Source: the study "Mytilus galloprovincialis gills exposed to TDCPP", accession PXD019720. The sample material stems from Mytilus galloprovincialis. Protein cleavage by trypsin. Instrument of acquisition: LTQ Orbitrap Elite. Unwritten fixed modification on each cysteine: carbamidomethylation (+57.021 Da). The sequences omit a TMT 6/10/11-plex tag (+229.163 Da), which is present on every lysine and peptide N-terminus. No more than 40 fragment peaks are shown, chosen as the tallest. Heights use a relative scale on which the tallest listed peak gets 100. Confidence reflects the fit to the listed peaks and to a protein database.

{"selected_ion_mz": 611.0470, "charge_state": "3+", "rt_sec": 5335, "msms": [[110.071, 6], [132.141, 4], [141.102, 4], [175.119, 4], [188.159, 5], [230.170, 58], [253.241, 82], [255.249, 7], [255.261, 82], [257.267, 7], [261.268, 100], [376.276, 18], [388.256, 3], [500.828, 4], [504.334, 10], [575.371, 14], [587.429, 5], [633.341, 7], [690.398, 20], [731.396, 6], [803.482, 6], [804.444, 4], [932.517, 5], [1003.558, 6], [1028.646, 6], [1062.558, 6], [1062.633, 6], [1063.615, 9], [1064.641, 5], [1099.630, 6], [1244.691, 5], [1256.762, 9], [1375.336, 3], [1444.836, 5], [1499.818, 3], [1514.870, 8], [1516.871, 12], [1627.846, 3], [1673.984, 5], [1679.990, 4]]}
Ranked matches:
* KLQAEIDAQK [0.99]
Modifications: only the fixed ones
Elemental formula: C73[13C]12H146N17[15N]3O23
Calculated monoisotopic mass: 1830.1183 Da
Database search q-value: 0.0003
Species: Mytilus galloprovincialis
Observed mass: 1830.119 Da
What each peak is: 376.28 [y(1)], 504.33 [y(2)], 575.37 [y(3)], 690.40 [y(4)], 803.48 [y(5)], 932.52 [y(6)], 1003.56 [y(7)], 587.43 [b(1)], 1028.65 [b(5)], 1256.76 [b(7)], 230.17 [intact tag]